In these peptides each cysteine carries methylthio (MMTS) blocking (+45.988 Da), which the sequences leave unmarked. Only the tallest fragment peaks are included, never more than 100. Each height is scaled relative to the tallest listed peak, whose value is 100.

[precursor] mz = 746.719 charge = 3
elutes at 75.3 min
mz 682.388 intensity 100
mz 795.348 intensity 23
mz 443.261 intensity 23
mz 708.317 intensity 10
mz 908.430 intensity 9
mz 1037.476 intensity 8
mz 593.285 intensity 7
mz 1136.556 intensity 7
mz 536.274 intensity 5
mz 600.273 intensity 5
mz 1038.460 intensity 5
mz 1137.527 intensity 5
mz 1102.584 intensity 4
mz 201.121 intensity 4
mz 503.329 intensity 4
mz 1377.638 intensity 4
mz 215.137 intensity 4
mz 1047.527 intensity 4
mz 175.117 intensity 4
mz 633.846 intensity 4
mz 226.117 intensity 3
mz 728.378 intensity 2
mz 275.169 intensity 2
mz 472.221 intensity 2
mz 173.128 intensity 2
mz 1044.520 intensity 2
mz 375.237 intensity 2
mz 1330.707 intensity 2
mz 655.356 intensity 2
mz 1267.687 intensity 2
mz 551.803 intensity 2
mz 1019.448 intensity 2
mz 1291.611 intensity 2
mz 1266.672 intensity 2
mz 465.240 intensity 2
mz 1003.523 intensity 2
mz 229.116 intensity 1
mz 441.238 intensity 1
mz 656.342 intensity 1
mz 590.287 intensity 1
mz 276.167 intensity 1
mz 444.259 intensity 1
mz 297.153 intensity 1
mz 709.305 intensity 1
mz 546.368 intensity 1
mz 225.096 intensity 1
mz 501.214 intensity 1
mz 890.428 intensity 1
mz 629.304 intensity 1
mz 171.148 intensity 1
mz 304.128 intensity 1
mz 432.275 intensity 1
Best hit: KVFKPSQGMVVEISN(+0.98)GNTSSK
Conf.: 98%
Modifications: deamidation on N15
Explained intensity: 30%
Backbone bonds with an ion: 10 of 20
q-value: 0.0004
Species: Saccharomyces cerevisiae
Order not shown by the fragments: K1-F3, P5-M9, N17-K21
Peaks accounted for:
mz,ion
795.348,y(8)+
708.317,y(7)+
908.430,y(9)+
1037.476,y(10)+
593.285,y(6)+
1136.556,y(11)+
536.274,y(5)+
503.329,b(4)+
375.237,b(3)+
1330.707,b(12)+
551.803,b(10)++
1019.448,y(10)-H2O+
1003.523,b(9)+
297.153,y(6)++
501.214,internal PSQGM
890.428,y(9)-H2O+

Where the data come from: Organism(s): Saccharomyces cerevisiae. Recorded for this sample: material: whole cell lysate, affinity pulldown eluate; medium: YPD; time: mid-exponential phase. The sample was digested using trypsin. Instrument = Q Exactive.